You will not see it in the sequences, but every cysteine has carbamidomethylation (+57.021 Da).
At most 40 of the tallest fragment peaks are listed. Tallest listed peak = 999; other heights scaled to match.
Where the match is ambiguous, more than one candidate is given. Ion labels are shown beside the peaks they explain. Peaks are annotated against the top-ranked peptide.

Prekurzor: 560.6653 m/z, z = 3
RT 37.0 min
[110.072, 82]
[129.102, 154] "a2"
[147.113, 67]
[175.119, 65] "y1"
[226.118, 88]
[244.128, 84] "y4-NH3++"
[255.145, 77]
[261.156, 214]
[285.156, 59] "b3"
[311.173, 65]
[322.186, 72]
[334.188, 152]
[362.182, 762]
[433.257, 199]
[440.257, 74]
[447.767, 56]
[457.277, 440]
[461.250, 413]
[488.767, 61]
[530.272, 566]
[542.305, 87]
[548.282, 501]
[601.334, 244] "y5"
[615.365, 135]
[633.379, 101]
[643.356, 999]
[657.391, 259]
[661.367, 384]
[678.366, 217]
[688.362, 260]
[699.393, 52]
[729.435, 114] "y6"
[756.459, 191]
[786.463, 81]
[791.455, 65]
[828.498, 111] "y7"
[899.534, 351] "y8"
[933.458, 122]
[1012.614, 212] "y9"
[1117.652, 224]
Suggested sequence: GVQVGQVLAVKPSLER
P(correct): 0.90
Calculated monoisotopic mass: 1678.9730 Da
Precursor mass error: +0.6 ppm
Explained intensity: 16%
Cleavages seen: 7 of 15
Neutral mass: 1678.974 Da
Order not fixed by the main ion series: G1-Q3, V4-V7, P12-E15

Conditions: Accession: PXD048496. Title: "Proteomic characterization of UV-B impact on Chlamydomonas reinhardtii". The sample comes from Chlamydomonas reinhardtii. Experimental condition: material: cells, membrane-enriched pellet; treatment: control (UV-B blocked); time: 16 h; medium: High Salt Medium. Enzymatic digestion was performed using trypsin. Spectra were acquired on Q Exactive HF.